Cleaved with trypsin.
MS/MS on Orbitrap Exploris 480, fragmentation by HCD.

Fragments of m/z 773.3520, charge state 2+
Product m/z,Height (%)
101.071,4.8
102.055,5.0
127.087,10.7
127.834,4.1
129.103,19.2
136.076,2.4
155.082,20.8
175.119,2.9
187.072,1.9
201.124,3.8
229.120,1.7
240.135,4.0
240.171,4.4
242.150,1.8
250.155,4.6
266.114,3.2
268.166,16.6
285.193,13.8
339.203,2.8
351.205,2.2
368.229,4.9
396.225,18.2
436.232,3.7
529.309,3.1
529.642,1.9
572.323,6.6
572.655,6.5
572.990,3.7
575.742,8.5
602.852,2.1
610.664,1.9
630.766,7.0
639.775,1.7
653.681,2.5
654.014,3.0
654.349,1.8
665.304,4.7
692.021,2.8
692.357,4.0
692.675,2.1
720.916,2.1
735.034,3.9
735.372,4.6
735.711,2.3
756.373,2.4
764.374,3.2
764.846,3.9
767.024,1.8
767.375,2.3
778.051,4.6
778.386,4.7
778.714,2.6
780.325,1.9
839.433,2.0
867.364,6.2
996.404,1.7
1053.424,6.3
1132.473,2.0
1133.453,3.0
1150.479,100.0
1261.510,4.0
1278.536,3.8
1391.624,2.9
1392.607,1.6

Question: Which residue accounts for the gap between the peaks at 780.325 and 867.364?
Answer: A residue mass of 87.032, that of serine (S), matches the observed gap of 87.039.

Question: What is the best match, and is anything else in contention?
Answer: GPLQPGESDNDNFR [99%]

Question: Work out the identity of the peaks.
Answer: {"101.07": "imm(Q)", "102.06": "imm(E)", "127.09": "a2", "155.08": "b2", "175.12": "y1", "187.07": "int(GE)", "240.17": "a3", "242.15": "int(LQ)", "250.16": "b3-18", "268.17": "b3", "339.20": "int(PLQ)", "368.23": "a4", "396.23": "b4", "436.23": "y3", "575.74": "y10^2", "630.77": "y11-18^2", "639.78": "y11^2", "665.30": "y5", "764.85": "p-17^2", "780.33": "y6", "867.36": "y7", "996.40": "y8", "1053.42": "y9", "1132.47": "y10-18", "1133.45": "y10-17", "1150.48": "y10", "1261.51": "y11-17", "1278.54": "y11", "1391.62": "y12"}

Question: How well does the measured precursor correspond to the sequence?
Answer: With a calculated m/z of 773.3501, the error comes to +2.5 ppm.

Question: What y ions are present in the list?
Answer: y1, y3, y5, y6, y7, y8, y9, y10, y11 and y12.

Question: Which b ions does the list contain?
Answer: b2, b3 and b4.